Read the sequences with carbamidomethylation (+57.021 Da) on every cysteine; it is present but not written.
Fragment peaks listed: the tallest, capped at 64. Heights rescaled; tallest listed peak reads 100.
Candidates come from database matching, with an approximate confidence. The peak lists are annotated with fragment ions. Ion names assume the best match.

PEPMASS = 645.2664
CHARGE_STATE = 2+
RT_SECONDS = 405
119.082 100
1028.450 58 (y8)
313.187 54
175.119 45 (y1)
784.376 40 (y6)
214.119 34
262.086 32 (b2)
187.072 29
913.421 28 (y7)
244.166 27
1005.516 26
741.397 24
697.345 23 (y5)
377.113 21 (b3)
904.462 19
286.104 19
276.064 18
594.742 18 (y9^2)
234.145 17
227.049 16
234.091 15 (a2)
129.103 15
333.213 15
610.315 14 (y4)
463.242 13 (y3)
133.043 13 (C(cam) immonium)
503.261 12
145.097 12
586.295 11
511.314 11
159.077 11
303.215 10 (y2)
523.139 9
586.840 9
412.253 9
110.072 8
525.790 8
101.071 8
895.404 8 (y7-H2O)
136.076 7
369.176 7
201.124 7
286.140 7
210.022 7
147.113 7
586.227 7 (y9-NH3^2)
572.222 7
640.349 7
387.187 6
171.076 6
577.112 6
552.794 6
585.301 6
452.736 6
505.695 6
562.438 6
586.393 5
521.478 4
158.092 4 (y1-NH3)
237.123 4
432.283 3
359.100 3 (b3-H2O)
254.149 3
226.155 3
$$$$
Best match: TCDESSFCKR
Estimated probability: 99%
Modifications: only the fixed ones | Elemental formula: C50H80N16O20S2 | Theoretical neutral mass: 1288.5176 Da | Mass error: +0.5 ppm | Cleavages seen: 9 of 9 | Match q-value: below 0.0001 | Source protein: Neutral alpha-glucosidase AB (Ganab, Q8BHN3) | Location: 40-49 | Organism: Mus musculus

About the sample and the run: In terms of species, the sample is from Mus musculus. Cleavage enzyme: trypsin. The mass spectrometer was Q Exactive.